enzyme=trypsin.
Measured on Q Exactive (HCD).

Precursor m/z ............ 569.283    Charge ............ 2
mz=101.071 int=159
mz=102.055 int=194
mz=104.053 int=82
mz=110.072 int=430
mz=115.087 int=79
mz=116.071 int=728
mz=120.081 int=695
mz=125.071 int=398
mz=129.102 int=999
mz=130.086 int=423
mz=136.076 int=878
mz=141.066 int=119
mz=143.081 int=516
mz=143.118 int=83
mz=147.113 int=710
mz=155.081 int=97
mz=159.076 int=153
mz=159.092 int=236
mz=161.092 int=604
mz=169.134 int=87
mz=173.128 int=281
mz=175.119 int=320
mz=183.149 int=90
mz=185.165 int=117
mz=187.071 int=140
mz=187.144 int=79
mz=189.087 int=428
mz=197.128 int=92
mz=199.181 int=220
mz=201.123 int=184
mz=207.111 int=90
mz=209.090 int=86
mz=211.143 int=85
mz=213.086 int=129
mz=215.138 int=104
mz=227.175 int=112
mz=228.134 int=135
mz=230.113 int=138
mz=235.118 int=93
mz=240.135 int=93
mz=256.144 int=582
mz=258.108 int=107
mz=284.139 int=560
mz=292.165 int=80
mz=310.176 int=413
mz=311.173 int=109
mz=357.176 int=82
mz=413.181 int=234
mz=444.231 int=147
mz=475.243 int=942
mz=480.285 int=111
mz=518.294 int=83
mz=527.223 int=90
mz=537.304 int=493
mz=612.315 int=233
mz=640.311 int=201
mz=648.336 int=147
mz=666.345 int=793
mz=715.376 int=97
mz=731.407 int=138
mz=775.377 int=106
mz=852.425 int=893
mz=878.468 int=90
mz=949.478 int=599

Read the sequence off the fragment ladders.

The precursor, m/z 569.283 with charge state 2+, has neutral mass 1136.551 Da.

y ladder, starting at 19.018 for water plus a proton, read from the C-terminus:
y1 147.113: +128.095 = K
y2 310.176: +163.063 = Y
y4 480.285: +170.109 = a gap consistent with A + V, or G + L/I
y5 537.304: +57.019 = G
y6 666.345: +129.041 = E
y7 852.425: +186.080 = W
y8 949.478: +97.053 = P
Last y -> MH+ (whole peptide): 188.08 = a gap consistent with G + M, or S + T

Result: (188.08 Da)PWEG(170.109 Da)YK, incomplete where a mass is shown.

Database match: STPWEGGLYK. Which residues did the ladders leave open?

188.08 = ST (calculated 188.080)
170.109 = GL (calculated 170.106)
Calculated mass 1136.550 Da; observed 1136.551 Da.

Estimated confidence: 99%
Marked peaks:
* 147.113 = y1+
* 310.176 = y2+
* 480.285 = y4+
* 537.304 = y5+
* 666.345 = y6+
* 852.425 = y7+
* 949.478 = y8+
* 475.243 = y8++
* 189.087 = b2+
* 129.102 = y1-H2O+
* 130.086 = y1-NH3+
* 292.165 = y2-H2O+
* 648.336 = y6-H2O+
* 161.092 = a2+
* 159.076 = internal-EG-CO
* 187.071 = internal-EG
* 228.134 = internal-GGL
* 256.144 = internal-PW-CO
* 284.139 = internal-PW
* 357.176 = internal-EGGL
* 413.181 = internal-PWE
* 527.223 = internal-PWEGG
* 640.311 = internal-PWEGGL
* 102.055 = E immonium
* 136.076 = Y immonium
* 159.092 = W immonium